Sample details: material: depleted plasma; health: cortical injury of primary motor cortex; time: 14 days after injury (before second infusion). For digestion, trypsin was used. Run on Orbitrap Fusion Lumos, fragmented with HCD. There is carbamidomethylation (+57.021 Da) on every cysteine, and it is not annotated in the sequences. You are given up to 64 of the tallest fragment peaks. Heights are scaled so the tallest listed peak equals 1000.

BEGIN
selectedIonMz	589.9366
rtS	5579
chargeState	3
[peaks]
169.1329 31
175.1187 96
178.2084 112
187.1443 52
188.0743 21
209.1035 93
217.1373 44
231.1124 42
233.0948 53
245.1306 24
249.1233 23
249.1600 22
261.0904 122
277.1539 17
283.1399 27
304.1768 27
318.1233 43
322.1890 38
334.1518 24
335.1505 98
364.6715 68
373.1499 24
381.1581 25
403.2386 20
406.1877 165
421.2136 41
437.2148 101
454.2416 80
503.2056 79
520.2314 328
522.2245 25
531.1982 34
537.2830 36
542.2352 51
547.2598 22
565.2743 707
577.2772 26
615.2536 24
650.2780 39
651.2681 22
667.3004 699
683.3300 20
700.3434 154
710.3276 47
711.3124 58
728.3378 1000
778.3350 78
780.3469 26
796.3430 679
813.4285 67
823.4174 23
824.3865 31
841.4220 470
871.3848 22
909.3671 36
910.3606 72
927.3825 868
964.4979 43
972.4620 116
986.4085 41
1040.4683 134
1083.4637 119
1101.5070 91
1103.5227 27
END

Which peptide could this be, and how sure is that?
HALDQYLMEFNACR
P(correct): 99%

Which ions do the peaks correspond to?
- y1, 175.1187
- b2, 209.1035
- internal-LM-28, 217.1373
- internal-ME-28, 233.0948
- internal-LM, 245.1306
- internal-YL-28, 249.1600
- internal-ME, 261.0904
- internal-YL, 277.1539
- b5^2, 283.1399
- b3-18, 304.1768
- y2-17, 318.1233
- b3, 322.1890
- y5^2, 334.1518
- y2, 335.1505
- b6^2, 364.6715
- y3, 406.1877
- b7^2, 421.2136
- b4, 437.2148
- y4-17, 503.2056
- y4, 520.2314
- a5, 537.2830
- b5-18, 547.2598
- b5, 565.2743
- y5-17, 650.2780
- y5, 667.3004
- a6, 700.3434
- b6-18, 710.3276
- b6-17, 711.3124
- b6, 728.3378
- y6-18, 778.3350
- y12^2, 780.3469
- y6, 796.3430
- a7, 813.4285
- b7-18, 823.4174
- b7, 841.4220
- y7-18, 909.3671
- y7-17, 910.3606
- y7, 927.3825
- b8, 972.4620
- y8, 1040.4683
- b9, 1101.5070

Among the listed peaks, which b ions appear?
b2, b3, b4, b5, b6, b7, b8 and b9.

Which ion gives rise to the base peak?
Identity of m/z 728.3378: b6 - the first 6 residues (HALDQY), charge 1+.

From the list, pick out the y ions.
y1, y2, y3, y4, y5, y6, y7, y8 and y12.